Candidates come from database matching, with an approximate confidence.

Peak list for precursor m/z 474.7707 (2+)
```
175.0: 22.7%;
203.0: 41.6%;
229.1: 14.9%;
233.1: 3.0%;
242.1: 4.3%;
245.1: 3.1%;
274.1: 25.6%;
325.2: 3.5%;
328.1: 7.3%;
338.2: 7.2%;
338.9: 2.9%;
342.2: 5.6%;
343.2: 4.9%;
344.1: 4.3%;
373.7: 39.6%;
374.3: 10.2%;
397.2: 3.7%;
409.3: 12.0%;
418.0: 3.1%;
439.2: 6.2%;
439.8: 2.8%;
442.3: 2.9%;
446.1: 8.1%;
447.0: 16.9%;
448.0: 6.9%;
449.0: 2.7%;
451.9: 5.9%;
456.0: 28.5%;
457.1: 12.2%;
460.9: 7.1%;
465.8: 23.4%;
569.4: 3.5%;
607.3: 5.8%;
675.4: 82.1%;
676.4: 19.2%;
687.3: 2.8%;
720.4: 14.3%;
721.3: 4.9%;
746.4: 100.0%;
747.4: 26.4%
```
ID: AMAPVHLPL [99%]
Precursor error: +0.6 ppm
Bonds covered: 5 of 8
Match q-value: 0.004
Termini: one end was not made by the enzyme
Stretches of unproven order: A1-M2, P4-H6
Fragment assignments:
a2: 175.0
b2: 203.0
y2: 229.1
b3: 274.1
y3-NH3: 325.2
y6 2+: 338.2
y3: 342.2
y7 2+: 373.7
b8 2+: 409.3
a5: 442.3
precursor-H2O 2+: 465.8
b6: 607.3
y6: 675.4
y6 M+1: 676.4
b7: 720.4
b7 M+1: 721.3
y7: 746.4
y7 M+1: 747.4

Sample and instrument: Sample conditions: run type: standard; material: synthetic tryptic peptide pool. MS instrument: Orbitrap Fusion ETD | fragmentation: CID. Expect fragment mass errors of up to 0.5 m/z. Material: synthetic peptides.